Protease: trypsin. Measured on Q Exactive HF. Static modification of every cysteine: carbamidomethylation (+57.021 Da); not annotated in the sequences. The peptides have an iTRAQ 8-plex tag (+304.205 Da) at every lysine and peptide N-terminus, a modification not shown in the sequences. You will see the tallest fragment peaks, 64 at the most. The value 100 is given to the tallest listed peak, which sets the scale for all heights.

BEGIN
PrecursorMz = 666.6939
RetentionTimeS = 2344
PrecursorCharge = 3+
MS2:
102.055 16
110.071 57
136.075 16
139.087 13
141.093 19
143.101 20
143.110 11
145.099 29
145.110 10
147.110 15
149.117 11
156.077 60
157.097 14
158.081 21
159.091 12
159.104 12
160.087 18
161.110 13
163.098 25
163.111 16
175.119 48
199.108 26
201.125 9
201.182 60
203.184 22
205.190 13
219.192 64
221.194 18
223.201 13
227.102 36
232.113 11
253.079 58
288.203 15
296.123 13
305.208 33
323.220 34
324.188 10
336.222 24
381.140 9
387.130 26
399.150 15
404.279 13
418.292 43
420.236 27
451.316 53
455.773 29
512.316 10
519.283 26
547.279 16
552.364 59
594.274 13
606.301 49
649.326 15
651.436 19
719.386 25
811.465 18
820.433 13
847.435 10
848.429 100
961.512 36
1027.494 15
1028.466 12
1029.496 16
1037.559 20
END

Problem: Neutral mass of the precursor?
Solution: Multiplying (m/z − 1.00728) by 3 gives a neutral mass of 1997.060 Da.

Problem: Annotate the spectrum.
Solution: imm E 102.055 | PEC internal 387.130 | b1 420.236 | y1 451.316 | y6 2+ 519.283 | y2 552.364 | b3 606.301 | y3 651.436 | b4 719.386 | y4 811.465 | a5 820.433 | b5 848.429 | b6 961.512 | y6 1037.559

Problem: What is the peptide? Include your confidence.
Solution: DADLEIPECVTK
Confidence: firm
Lower-ranked matches: none in contention